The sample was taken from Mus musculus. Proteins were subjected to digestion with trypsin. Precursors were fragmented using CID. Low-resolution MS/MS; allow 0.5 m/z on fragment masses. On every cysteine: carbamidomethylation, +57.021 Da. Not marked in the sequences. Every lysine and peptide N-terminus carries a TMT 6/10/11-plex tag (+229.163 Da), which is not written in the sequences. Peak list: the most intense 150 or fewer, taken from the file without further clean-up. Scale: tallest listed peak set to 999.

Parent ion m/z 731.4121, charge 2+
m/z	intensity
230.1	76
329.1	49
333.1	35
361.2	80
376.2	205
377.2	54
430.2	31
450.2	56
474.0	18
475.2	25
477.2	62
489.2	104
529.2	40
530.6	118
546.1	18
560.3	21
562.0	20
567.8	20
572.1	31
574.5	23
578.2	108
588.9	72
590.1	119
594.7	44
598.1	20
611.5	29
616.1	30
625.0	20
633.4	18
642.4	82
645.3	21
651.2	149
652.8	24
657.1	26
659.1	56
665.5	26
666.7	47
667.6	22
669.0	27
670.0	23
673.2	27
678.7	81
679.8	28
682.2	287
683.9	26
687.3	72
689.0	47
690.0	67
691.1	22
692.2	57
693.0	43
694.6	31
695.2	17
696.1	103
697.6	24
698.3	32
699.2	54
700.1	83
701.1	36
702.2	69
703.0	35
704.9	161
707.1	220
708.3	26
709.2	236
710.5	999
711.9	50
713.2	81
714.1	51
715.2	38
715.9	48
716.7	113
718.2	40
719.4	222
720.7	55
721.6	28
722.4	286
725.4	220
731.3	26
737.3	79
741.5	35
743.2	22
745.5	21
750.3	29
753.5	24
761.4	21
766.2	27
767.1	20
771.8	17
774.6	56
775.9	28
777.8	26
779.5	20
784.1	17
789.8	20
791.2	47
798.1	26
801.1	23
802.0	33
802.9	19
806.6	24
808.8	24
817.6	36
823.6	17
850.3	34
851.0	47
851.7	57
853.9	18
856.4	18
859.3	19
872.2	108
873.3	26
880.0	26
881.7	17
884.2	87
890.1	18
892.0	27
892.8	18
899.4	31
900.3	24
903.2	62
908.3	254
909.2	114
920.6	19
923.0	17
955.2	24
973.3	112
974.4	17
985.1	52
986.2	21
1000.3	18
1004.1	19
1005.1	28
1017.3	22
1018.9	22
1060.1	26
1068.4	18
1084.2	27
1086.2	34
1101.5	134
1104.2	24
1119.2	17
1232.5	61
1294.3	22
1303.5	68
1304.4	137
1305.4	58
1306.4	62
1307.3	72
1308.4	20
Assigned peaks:
| m/z | ion |
|---|---|
| 376.2 | y1 +K |
| 477.2 | y2 +T |
| 578.2 | y3 +T |
| 725.4 | y4 +F |
| 872.2 | y5 +F |
| 973.3 | y6 +T |
| 1101.5 | y7 +Q |
| 361.2 | b1 +M |
| 489.2 | b2 +Q |
| 590.1 | b3 +T |
| 737.3 | b4 +F |
| 884.2 | b5 +F |
| 572.1 | b3-H2O |
| 719.4 | b4-H2O |
| 333.1 | a1 |
| 709.2 | a4 |
| 722.4 | precursor-H2O²⁺ |
| 377.2 | y1 13C |
| 873.3 | y5 13C |
| 974.4 | y6 13C |
Assignment: MQTFFTTK 99%
Modifications: only the fixed ones | Chemical formula: C62[13C]8H110N12[15N]2O17S | Calculated mass: 1460.8103 Da | Error: -0.5 ppm | Share of listed intensity explained: 26% | Protein match: Sodium/potassium/calcium exchanger 4 (Slc24a4, Q8CGQ8) | Residues: 251-258 | Taxon: Mus musculus | Precursor neutral mass: 1460.810 Da